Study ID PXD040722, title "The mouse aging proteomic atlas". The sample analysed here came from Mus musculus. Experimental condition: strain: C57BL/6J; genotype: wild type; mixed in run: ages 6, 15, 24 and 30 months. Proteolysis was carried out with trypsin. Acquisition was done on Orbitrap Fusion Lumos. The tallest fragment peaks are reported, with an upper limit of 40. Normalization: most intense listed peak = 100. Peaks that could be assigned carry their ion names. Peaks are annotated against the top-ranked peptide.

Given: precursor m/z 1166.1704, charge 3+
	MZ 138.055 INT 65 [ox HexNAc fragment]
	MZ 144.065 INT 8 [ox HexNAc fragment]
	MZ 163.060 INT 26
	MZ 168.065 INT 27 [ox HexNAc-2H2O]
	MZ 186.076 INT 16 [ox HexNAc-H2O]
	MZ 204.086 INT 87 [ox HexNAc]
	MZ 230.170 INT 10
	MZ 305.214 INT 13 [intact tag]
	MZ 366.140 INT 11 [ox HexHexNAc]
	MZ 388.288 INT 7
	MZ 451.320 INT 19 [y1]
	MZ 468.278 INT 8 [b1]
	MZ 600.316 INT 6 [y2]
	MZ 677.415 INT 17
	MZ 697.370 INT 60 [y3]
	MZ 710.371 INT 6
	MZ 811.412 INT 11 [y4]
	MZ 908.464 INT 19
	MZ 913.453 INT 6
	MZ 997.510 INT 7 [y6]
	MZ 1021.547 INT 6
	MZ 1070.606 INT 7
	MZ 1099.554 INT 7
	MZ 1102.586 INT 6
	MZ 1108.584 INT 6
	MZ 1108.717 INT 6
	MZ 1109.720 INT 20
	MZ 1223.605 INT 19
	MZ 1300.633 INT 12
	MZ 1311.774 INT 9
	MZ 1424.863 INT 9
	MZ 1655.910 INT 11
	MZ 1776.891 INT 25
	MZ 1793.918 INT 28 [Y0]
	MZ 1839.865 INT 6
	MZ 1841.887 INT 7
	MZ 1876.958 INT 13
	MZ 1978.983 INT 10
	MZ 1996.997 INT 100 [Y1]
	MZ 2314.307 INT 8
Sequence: [+304.2071]-YN[+1702.5813]QSVSNPC[+45.9877]K[+304.2071]
Conf.: 0.90
From protein: Low-density lipoprotein receptor-related protein 2 (Lrp2, A2ARV4); Residues: 4328-4337; Protein's organism: Mus musculus; Measured neutral mass: 3495.489 Da